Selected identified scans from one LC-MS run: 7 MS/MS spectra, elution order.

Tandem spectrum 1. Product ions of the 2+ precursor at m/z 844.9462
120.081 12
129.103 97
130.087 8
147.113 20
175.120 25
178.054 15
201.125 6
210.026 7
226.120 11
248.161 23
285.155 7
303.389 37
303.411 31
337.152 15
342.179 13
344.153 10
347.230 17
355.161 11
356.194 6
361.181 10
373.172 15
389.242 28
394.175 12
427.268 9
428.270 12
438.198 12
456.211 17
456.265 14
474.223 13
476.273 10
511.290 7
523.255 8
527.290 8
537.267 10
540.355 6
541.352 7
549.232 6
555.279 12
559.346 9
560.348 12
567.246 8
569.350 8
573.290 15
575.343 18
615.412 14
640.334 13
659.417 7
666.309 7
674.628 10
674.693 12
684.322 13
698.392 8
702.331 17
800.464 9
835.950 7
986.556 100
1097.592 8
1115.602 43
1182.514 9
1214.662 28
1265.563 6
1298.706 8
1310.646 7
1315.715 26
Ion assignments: 147.113 y1, 248.161 y2, 347.230 y3, 476.273 y4, 575.343 y5, 986.556 y9, 1115.602 y10, 1214.662 y11, 1315.715 y12, 373.172 b3, 474.223 b4, 573.290 b5, 702.331 b6, 129.103 y1-H2O, 130.087 y1-NH3, 1097.592 y10-H2O, 355.161 b3-H2O, 456.211 b4-H2O, 555.279 b5-H2O, 684.322 b6-H2O, 201.125 internal TV, 511.290 internal PNTVV, 640.334 internal PNTVVE
Plausible peptides:
  EDKTVEPNTVVEVTK with an M+1 precursor (confidence 99%)

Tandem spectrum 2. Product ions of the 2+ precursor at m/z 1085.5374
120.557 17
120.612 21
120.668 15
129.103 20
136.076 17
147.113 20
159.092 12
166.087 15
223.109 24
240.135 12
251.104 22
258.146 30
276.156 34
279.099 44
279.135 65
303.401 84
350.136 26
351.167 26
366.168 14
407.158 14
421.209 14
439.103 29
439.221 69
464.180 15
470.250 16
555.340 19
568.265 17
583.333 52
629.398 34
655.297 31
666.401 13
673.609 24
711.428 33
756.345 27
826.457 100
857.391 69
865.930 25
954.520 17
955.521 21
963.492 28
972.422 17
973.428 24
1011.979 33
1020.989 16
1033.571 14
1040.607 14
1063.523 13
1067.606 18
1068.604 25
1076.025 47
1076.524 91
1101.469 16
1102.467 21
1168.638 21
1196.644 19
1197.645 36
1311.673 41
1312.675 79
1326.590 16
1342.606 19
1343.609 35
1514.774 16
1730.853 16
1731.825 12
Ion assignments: 147.113 y1, 276.156 y2, 439.221 y3, 568.265 y4, 655.297 y5, 756.345 y6, 857.391 y7, 972.422 y8, 1101.469 y9, 1342.606 y11, 470.250 b4, 583.333 b5, 711.428 b6, 826.457 b7, 954.520 b8, 1067.606 b9, 1196.644 b10, 1311.673 b11, 129.103 y1-H2O, 258.146 y2-H2O, 421.209 y3-H2O, 555.340 a5, 1076.025 p-NH3 2+, 136.076 imm Y, 955.521 b8 13C, 973.428 y8 13C, 1068.604 b9 13C, 1076.524 p-NH3 2+ 13C, 1102.467 y9 13C, 1197.645 b10 13C, 1312.675 b11 13C, 1343.609 y11 13C
Plausible peptides:
  RANQIKDQIEDTTSEYEK with an M+2 precursor (confidence 99%)

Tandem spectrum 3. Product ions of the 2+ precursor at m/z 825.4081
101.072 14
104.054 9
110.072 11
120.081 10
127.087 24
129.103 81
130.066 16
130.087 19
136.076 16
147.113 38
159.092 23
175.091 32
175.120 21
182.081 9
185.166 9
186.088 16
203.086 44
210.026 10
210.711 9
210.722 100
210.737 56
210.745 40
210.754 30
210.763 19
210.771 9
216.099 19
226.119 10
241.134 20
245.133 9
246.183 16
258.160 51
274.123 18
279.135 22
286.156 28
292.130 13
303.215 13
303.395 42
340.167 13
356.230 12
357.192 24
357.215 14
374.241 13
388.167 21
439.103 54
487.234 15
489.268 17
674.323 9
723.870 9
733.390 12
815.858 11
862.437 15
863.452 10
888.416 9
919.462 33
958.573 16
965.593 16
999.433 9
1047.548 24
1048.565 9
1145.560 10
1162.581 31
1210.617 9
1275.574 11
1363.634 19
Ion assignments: 147.113 y1, 246.183 y2, 374.241 y3, 489.268 y4, 733.390 y6, 862.437 y7, 919.462 y8, 1047.548 y9, 1162.581 y10, 723.870 y13 2+, 203.086 b2, 274.123 b3, 388.167 b4, 487.234 b5, 1275.574 b12, 129.103 y1-H2O, 130.087 y1-NH3, 356.230 y3-H2O, 357.215 y3-NH3, 1145.560 y10-NH3, 175.091 a2, 101.072 imm Q, 104.054 imm M
Plausible peptides:
  AMANVDKGELMDQVK with an M+1 precursor (confidence 99%)

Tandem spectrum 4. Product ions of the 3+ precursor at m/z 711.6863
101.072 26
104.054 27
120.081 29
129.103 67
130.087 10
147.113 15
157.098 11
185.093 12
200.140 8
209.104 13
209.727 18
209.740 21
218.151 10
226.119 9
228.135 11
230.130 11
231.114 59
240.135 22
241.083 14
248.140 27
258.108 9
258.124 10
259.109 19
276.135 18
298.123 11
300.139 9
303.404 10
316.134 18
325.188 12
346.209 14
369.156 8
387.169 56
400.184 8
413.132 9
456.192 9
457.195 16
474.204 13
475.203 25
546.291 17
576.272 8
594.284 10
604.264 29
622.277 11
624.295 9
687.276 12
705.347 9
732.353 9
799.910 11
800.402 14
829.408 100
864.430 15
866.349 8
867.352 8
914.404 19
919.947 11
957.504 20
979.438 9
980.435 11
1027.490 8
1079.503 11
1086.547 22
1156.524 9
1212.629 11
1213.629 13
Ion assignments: 147.113 y1, 218.151 y2, 346.209 y4, 546.291 y6, 732.353 y8, 829.408 y9, 957.504 y10, 1086.547 y11, 799.910 y16 2+, 864.430 y17 2+, 276.135 b2, 129.103 y1-H2O, 130.087 y1-NH3, 200.140 y2-H2O, 919.947 y18-NH3 2+, 258.124 b2-H2O, 259.109 b2-NH3, 387.169 b3-NH3, 687.276 b6-H2O, 914.404 b8-H2O, 1027.490 b9-H2O, 1156.524 b10-H2O, 101.072 a1, 248.140 a2, 705.347 p-NH3 3+, 228.135 internal IN, 258.108 internal QE, 400.184 internal GDIN, 120.081 imm F
Plausible peptides:
  QFQEGDINIEKPADAEGAAK with an M+2 precursor (confidence 99%)

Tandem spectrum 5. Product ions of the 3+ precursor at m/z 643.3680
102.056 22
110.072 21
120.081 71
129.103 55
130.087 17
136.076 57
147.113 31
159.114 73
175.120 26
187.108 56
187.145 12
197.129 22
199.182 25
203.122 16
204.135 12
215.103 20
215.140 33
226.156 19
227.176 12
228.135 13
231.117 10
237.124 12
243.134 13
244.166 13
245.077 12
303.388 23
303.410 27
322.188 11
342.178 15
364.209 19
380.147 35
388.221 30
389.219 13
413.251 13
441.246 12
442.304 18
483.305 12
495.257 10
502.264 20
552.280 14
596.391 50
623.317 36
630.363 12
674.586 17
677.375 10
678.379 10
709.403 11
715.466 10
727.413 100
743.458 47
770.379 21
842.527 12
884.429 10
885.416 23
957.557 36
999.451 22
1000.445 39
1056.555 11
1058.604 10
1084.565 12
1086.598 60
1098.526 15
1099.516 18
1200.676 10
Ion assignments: 147.113 y1, 204.135 y2, 388.221 y4, 502.264 y5, 630.363 y6, 727.413 y7, 364.209 y7 2+, 1084.565 y10, 483.305 b5, 596.391 b6, 743.458 b7, 842.527 b8, 957.557 b9, 1086.598 b10, 129.103 y1-H2O, 130.087 y1-NH3, 187.108 y2-NH3, 709.403 y7-H2O, 413.251 b8-NH3 2+, 715.466 a7, 1058.604 a10, 215.103 internal VD, 215.140 internal EI-CO, 226.156 internal PK, 243.134 internal EI, 245.077 internal DE, 102.056 imm E, 120.081 imm F
Plausible peptides:
  LRGGVIFVDEIPKNPSGK with an M+2 precursor (confidence 99%)

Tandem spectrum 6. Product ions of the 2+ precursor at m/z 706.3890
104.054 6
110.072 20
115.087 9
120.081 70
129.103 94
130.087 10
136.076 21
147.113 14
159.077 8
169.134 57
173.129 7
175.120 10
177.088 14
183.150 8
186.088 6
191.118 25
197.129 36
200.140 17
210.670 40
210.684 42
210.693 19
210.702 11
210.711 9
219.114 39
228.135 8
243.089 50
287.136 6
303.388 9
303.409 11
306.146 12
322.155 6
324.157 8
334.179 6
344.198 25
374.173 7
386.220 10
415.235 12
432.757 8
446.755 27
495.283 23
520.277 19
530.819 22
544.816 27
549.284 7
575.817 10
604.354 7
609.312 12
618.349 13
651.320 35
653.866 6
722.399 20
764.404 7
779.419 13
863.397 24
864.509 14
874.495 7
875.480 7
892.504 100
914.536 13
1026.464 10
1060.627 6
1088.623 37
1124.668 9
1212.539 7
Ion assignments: 177.088 y2, 324.157 y3, 520.277 y5, 344.198 b4, 609.312 b6, 722.399 b7, 779.419 b8, 892.504 b9, 446.755 b9 2+, 495.283 b10 2+, 1088.623 b11, 544.816 b11 2+, 618.349 b12 2+, 653.866 b13 2+, 159.077 y2-H2O, 306.146 y3-H2O, 874.495 b9-H2O, 875.480 b9-NH3, 864.509 a9, 1060.627 a11, 287.136 internal GTQ, 415.235 internal PVFA, 110.072 imm H, 120.081 imm F
Plausible peptides:
  KGGTQHLGLPVFAS (confidence 99%)

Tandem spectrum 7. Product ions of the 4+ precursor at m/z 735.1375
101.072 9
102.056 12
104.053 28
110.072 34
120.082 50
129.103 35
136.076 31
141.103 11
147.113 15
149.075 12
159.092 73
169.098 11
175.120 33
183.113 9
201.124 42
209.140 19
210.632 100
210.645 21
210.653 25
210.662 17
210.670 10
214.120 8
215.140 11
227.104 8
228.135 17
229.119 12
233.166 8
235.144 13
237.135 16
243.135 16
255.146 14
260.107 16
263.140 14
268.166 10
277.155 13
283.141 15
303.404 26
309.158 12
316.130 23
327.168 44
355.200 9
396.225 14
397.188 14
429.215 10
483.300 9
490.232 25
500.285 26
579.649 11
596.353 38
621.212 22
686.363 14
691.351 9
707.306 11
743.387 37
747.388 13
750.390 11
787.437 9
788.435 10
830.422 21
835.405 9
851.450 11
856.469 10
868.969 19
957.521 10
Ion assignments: 175.120 y1, 500.285 y4, 686.363 y5, 743.387 y6, 856.469 y7, 957.521 y8, 229.119 b2, 397.188 b3-H2O, 102.056 a1, 201.124 a2, 268.166 internal PGL, 283.141 internal QPG, 355.200 internal PEK, 396.225 internal QPGL, 429.215 internal WEI, 101.072 imm Q, 110.072 imm H, 159.092 imm W
Plausible peptides:
  EVWEIAPEKHQPGLVEHTIGWPLDR with an M+1 precursor (confidence 90%)

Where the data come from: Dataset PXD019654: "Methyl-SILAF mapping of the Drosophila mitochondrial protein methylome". Biological source: Drosophila melanogaster. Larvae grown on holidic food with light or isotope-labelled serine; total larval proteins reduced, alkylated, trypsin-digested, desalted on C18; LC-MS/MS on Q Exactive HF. Enzyme: trypsin. For these spectra the fragmentation method was HCD.